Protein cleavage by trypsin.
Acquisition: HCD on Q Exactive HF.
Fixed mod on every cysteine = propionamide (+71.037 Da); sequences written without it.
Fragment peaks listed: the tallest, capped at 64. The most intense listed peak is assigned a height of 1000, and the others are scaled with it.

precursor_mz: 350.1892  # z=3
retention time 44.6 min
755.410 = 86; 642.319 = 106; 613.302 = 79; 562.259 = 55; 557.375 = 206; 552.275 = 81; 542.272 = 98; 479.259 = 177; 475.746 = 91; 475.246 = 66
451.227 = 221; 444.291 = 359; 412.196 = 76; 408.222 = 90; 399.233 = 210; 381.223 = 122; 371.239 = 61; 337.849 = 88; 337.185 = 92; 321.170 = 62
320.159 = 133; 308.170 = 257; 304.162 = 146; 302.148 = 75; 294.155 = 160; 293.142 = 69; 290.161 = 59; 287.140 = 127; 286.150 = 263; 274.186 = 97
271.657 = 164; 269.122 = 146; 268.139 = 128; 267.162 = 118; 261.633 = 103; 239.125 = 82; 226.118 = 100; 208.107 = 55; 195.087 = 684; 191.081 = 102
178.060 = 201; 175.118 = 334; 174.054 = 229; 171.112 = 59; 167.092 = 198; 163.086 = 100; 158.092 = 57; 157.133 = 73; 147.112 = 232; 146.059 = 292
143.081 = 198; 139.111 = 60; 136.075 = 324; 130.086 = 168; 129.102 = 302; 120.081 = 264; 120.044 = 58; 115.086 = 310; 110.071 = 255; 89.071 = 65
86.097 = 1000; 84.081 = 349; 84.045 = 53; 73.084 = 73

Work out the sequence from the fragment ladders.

A neutral mass of 1047.546 Da follows from the precursor at m/z 350.1892 with charge 3+.

y series (read from the C-terminus; start 19.018, water plus a proton):
y1 147.112: +128.094 = K
y2 337.185: +190.073 = W(+3.99)
y3 408.222: +71.037 = A
y4 479.259: +71.037 = A
y5 642.319: +163.060 = Y
y6 755.410: +113.091 = L/I
Final y -> MH+: 293.14 = a mass that would fit H + R

Partial sequence: (293.14 Da)LYAAW[Trp->Kynurenin]K. L stands for leucine or isoleucine, which have the same mass.

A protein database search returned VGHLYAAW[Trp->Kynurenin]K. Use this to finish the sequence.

VGH accounts for the 293.14 gap (calc. 293.149).
Peptide mass: 1047.550 Da (calculated).

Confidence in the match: probable, 90%
Marked peaks:
147.112	y1
337.185	y2
408.222	y3
479.259	y4
642.319	y5
755.410	y6
475.246	y8(2+)
294.155	b3
321.170	b6(2+)
130.086	y1-NH3
320.159	y2-NH3
129.102	a2
308.170	GHL internal
84.081	Imm-K-NH3
86.097	Imm-L/I
110.071	Imm-H
136.075	Imm-Y